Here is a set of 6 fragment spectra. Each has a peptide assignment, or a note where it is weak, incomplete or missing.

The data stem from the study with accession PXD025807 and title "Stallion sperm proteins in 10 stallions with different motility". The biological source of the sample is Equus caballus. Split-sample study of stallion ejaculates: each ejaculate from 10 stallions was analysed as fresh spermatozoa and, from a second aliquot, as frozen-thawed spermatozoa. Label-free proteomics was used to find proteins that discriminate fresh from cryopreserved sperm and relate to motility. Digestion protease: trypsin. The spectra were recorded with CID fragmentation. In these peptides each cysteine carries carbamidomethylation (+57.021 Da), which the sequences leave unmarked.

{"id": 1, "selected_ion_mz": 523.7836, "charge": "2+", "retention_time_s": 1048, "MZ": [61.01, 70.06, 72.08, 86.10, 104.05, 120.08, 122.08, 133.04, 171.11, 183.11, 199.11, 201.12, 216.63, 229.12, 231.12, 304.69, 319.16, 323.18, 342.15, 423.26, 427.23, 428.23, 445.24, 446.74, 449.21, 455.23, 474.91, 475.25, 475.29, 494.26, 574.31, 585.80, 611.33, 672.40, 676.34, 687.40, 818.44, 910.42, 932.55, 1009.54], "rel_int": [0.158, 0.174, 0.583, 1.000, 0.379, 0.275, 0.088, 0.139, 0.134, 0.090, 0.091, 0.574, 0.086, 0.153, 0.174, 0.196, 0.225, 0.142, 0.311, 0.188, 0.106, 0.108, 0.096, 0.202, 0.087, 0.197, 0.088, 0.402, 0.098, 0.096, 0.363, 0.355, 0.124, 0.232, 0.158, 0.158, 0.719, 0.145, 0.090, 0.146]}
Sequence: EVMIVGVGDK
Est. probability: 99%
Peak labels:
immonium V 72.08
immonium L/I 86.10
immonium M 104.05
a_2+ 201.12
b_2+ 229.12
internal-VM 231.12
y_3+ 319.16
b_3-H2O+ 342.15
b_4-H2O+ 455.23
y_5+ 475.25
y_6+ 574.31
b_6-H2O+ 611.33
y_7+ 687.40
y_8+ 818.44

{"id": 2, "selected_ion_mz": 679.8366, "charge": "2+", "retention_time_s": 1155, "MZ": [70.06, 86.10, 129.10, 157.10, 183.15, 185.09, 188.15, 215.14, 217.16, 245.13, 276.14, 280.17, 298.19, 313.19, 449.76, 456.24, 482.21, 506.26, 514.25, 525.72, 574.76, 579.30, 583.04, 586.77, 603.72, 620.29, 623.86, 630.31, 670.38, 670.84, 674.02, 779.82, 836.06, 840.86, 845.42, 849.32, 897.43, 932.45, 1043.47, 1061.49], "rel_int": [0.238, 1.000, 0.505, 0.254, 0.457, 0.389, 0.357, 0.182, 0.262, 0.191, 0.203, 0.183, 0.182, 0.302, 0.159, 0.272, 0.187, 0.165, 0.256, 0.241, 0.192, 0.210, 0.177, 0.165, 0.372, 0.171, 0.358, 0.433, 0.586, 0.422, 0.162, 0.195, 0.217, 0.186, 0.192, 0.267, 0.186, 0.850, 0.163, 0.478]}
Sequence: SPLESPEAEMLR
Est. probability: 90%
Peak labels:
immonium P 70.06
immonium L/I 86.10
a_2+ 157.10
b_2+ 185.09
b_3-H2O+ 280.17
b_5+ 514.25
y_7+ 845.42
y_8+ 932.45
y_9+ 1061.49

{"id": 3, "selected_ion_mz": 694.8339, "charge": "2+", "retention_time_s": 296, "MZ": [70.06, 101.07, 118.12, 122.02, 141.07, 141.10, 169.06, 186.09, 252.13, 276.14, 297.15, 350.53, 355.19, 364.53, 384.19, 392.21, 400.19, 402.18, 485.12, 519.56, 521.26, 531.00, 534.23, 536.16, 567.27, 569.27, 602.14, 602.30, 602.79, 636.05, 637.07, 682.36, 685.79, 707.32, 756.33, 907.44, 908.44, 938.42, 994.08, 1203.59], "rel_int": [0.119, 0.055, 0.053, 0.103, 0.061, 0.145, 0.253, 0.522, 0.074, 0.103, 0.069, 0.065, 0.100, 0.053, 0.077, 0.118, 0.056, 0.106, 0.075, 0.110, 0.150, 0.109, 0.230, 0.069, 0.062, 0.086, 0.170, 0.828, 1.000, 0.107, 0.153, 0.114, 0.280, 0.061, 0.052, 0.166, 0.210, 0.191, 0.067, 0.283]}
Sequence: GQPAQSLDAEGSTK
Est. probability: 90%
Peak labels:
immonium P 70.06
b_2-NH3+ 169.06
b_2+ 186.09
internal-PAQS 384.19
y_4+ 392.21
y_5+ 521.26
b_6+ 569.27
y_12++ 602.30
b_7+ 682.36
y_7+ 707.32
y_9+ 907.44
y_12+ 1203.59

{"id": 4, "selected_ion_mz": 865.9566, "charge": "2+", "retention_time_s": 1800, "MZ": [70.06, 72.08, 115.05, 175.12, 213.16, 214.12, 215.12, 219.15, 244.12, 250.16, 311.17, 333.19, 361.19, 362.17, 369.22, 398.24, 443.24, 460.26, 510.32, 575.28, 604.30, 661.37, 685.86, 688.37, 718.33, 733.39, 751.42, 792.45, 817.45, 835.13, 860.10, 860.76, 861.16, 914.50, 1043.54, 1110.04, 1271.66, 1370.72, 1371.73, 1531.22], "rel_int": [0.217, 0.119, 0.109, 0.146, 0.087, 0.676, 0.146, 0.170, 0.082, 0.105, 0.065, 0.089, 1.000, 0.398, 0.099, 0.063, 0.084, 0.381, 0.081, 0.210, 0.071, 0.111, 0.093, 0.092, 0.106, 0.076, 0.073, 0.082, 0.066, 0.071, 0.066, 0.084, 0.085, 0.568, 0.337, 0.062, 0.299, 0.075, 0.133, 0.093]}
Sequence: MSLEVKEPFLVPEGR
Est. probability: 90%
Peak labels:
immonium P 70.06
immonium V 72.08
y_1+ 175.12
b_12++ 685.86
b_6+ 688.37
y_7+ 817.45
y_8+ 914.50
y_9+ 1043.54
b_12+ 1370.72

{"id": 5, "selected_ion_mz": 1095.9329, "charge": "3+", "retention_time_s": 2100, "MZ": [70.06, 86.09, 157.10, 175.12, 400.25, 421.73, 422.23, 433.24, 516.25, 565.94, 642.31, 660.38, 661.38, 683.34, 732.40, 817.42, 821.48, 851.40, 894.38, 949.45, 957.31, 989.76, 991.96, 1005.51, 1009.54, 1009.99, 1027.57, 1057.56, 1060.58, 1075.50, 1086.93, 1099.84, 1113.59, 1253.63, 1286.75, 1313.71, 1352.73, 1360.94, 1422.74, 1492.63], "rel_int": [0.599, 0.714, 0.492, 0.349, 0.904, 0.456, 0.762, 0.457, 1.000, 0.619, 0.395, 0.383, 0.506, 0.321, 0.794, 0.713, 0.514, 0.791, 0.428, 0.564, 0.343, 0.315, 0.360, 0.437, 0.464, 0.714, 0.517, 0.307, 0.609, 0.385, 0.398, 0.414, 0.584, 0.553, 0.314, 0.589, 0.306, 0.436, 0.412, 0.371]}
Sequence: FGLPSPDHVLGLPVGNYVHLLATIDGVMVVR
Est. probability: 60%
Peak labels:
immonium P 70.06
immonium L/I 86.09
y_1+ 175.12
y_6+ 660.38
b_8+ 851.40
y_10+ 1060.58
b_21++ 1113.59
y_12+ 1286.75
b_25++ 1313.71

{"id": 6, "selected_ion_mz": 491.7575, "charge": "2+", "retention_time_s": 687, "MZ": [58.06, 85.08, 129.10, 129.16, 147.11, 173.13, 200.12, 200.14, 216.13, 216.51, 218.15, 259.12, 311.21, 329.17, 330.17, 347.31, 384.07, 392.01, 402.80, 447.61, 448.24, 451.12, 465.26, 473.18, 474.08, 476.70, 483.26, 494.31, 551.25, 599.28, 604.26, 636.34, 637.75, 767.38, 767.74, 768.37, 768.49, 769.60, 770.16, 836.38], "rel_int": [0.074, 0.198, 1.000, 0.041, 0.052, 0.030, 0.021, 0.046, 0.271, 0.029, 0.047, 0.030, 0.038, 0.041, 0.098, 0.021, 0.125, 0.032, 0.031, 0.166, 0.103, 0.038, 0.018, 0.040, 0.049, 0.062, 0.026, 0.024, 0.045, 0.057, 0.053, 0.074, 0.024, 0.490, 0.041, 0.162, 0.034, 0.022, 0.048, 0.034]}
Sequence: not identified